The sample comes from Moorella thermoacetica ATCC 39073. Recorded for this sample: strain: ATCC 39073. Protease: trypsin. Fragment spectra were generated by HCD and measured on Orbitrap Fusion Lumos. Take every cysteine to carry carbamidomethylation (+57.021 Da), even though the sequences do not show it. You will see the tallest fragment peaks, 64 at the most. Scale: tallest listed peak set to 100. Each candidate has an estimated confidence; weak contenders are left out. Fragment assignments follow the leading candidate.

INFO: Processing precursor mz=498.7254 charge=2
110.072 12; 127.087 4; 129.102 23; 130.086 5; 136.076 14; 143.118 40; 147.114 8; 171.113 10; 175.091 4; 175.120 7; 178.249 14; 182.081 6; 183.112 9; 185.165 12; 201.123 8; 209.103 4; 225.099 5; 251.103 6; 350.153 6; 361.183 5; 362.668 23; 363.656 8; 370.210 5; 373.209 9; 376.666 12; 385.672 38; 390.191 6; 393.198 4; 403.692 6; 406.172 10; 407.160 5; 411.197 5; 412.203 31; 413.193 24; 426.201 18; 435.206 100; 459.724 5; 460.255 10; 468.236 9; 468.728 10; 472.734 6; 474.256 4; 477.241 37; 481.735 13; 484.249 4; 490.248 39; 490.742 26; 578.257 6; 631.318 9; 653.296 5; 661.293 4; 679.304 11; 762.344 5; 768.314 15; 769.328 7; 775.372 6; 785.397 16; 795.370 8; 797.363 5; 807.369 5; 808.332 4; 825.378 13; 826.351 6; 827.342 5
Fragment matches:
ion	m/z
y1 +Y	182.081
y3 +HS	406.172
y5 +TA	578.257
y6 +T	679.304
b2 +GL	171.113
y2-H2O	251.103
y6-H2O	661.293
y7-CH4SO	762.344
y7-H2O	808.332
b8-H2O	797.363
a2	143.118
immonium H	110.072
immonium Y	136.076
Top candidate: GLM[Oxidation]TTAHSY [0.80] or anything else [0.20]
Measured neutral mass: 995.436 Da